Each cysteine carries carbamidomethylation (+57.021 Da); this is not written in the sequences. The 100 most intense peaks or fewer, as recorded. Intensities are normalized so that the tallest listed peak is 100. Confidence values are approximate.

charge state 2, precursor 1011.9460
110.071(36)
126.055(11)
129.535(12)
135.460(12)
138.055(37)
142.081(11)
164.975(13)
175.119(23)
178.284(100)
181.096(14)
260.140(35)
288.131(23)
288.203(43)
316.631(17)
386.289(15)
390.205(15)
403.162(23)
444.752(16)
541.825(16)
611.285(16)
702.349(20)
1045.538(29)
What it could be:
1. TWDTETEDLTENGQDLR (0.90)
Modifications: none; Molecular formula: C83H127N23O36; Intensity explained: 37%; Bond coverage: 6 of 16; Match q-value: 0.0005; Residues whose order the peaks leave open: T1-W2, T4-D8, L9-E11, N12-D15
Fragment annotation: 288.203 -> y2+; 260.140 -> a2+; 1045.538 -> y9+; 175.119 -> y1+; 288.131 -> b2+; 403.162 -> b3+; 702.349 -> y6+

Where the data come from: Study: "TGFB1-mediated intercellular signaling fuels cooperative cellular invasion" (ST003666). The sample under study is from Homo sapiens. Recorded for this sample: material: conditioned medium; strain: follower subpopulation. Protease for the digest: trypsin. Data were collected with HCD fragmentation on Thermo Orbitrap Fusion Lumos Tribrid.